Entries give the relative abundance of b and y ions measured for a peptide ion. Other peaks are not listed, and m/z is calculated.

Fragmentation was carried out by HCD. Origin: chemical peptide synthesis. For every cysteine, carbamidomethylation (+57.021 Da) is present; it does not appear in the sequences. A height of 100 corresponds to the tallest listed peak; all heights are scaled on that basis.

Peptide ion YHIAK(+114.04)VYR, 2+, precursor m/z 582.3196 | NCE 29
1000.5687|2 y7
989.5203|1 b7
863.5098|100 y6
826.4570|2 b6
750.4257|61 y5
727.3886|2 b5
679.3886|9 y4
500.7880|53 y7++
485.2507|3 b4
437.2507|4 y3
414.2136|23 b3
338.1823|4 y2
301.1295|83 b2
175.1190|6 y1

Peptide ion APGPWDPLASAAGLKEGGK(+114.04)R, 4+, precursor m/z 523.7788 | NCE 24
1063.5208|1 b11
992.4836|3 b10
905.4516|12 b9
834.4145|26 b8
788.4373|2 y6
734.9152|4 y14++
721.3304|30 b7
686.3888|4 y13++
660.3423|7 y5
642.0060|2 y18+++
629.8467|100 y12++
624.2776|26 b6
622.9989|1 y17+++
594.3282|76 y11++
550.8122|31 y10++
531.2997|3 y4
515.2936|65 y9++
509.2507|2 b5
490.2792|10 y14+++
479.7751|31 y8++
451.2643|3 y7++
420.2336|5 y12+++
396.5546|9 y11+++
394.7223|4 y6++
367.5439|4 y10+++
343.8648|1 y9+++
169.0972|1 b2

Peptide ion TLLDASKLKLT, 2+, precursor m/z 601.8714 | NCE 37
988.6037|28 y9
970.5931|7 b9
875.5197|30 y8
842.4982|6 b8
760.4927|16 y7
729.4141|3 b7
689.4556|11 y6
602.4236|6 y5
514.2871|3 b5
494.8055|8 y9++
485.8002|1 b9++
474.3286|6 y4
443.2500|5 b4
438.2635|6 y8++
380.7500|4 y7++
361.2445|15 y3
345.2314|1 y6++
328.2231|3 b3
233.1496|11 y2
215.1390|100 b2
120.0655|8 y1

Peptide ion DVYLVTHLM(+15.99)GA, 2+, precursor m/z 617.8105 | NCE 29
1088.5444|10 b9
1020.5182|54 y9
941.5091|9 b8
857.4550|56 y8
828.4250|6 b7
744.3709|93 y7
691.3661|3 b6
645.3025|56 y6
590.3184|6 b5
544.2548|26 y5
510.7628|18 y9++
491.2500|29 b4
429.2311|2 y8++
414.7162|2 b7++
407.1959|13 y4
378.1660|100 b3
294.1118|16 y3
215.1026|82 b2
147.0764|28 y2

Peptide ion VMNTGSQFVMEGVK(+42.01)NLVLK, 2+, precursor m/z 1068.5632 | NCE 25
1690.9197|14 y15
1633.8982|11 y14
1546.8662|14 y13
1418.8076|46 y12
1380.6287|9 b13
1271.7391|58 y11
1224.5387|9 b11
1172.6708|100 y10
1095.4962|8 b10
1041.6302|48 y9
964.4557|24 b9
953.5088|13 y17++
912.5877|67 y8
896.4873|8 y16++
889.4342|6 b16++
865.3873|19 b8
855.5662|9 y7
756.4978|40 y6
718.3188|12 b7
590.2603|4 b6
586.3923|22 y5
503.2282|8 b5
472.3493|12 y4
446.2068|10 b4
359.2653|19 y3
345.1591|10 b3
260.1969|32 y2
231.1162|9 b2
147.1128|14 y1